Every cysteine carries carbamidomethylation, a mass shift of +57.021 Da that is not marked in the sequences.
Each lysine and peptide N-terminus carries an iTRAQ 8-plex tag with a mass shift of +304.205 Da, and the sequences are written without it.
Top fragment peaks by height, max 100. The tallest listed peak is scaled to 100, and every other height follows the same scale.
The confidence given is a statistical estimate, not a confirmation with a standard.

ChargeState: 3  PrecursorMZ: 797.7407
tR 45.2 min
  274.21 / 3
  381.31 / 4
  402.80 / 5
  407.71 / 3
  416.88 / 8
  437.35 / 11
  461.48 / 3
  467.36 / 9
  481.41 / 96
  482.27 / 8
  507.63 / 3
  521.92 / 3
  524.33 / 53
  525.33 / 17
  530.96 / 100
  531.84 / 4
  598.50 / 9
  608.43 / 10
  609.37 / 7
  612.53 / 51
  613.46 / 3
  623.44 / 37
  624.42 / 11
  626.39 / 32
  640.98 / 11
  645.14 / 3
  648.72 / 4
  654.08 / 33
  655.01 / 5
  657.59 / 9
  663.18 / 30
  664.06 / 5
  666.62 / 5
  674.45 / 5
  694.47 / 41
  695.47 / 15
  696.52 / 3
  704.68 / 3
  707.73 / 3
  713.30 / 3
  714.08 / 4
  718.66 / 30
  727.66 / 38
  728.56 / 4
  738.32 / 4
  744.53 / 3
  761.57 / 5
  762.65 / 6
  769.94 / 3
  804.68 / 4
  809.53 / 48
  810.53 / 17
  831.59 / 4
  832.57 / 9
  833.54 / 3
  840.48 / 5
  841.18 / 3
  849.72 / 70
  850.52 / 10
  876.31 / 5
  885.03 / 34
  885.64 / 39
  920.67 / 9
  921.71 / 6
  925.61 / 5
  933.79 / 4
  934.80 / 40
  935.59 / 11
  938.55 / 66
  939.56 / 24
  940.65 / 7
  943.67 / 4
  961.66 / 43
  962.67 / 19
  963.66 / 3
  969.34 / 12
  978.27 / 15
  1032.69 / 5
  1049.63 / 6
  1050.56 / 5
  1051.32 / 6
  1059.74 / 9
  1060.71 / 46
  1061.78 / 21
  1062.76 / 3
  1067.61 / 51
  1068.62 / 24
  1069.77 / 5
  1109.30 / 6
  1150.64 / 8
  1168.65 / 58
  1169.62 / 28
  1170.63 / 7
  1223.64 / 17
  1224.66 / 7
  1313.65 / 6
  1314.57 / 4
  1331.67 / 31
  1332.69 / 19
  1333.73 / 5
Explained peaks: 274.21 y2 +VR, 437.35 y3 +Y, 524.33 y4 +S, 623.44 y5 +V, 694.47 y6 +A, 809.53 y7 +D, 938.55 y8 +E, 1067.61 y9 +E, 1168.65 y10 +T, 1331.67 y11 +Y, 666.62 y11^2, 461.48 b1 +R, 674.45 b4 +GGV, 761.57 b5 +S, 381.31 b5^2, 832.57 b6 +A, 416.88 b6^2, 961.66 b7 +E, 481.41 b7^2, 1060.71 b8 +V, 530.96 b8^2, 1223.64 b9 +Y, 612.53 b9^2, 663.18 b10^2 +T, 727.66 b11^2 +E, 849.72 b13^2 +ED, 885.03 b14^2 +A, 934.80 b15^2 +V, 978.27 b16^2 +S, 1059.74 b17^2 +Y, 1109.30 b18^2 +V, 1150.64 y10-H2O, 1313.65 y11-H2O, 744.53 b5-NH3, 943.67 b7-H2O, 654.08 b10-H2O^2, 718.66 b11-H2O^2, 969.34 b16-H2O^2, 657.59 y11-H2O^2 or b4-NH3, 525.33 y4 13C, 624.42 y5 13C, 695.47 y6 13C, 810.53 y7 13C, 833.54 b6 13C, 939.56 y8 13C, 962.67 b7 13C, 1061.78 b8 13C, 1068.62 y9 13C, 1169.62 y10 13C, 1224.66 b9 13C, 1314.57 y11-H2O 13C, 1332.69 y11 13C
Assignment: RGGVSAEVYTEEDAVSYVR [very strong, 99%]
Mass error: -0.8 ppm; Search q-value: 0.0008; Measured neutral mass: 2390.200 Da; Order not shown by the fragments: G2-V4

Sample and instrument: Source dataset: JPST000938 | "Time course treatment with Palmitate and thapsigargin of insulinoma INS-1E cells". The sample was taken from Rattus rattus. Experimental condition: material: INS-1E insulinoma cells; strain: INS-1E. enzyme=trypsin. Recorded with CID fragmentation (instrument: LTQ Orbitrap Velos). Fragments were measured at unit resolution, so match them within 0.5 m/z.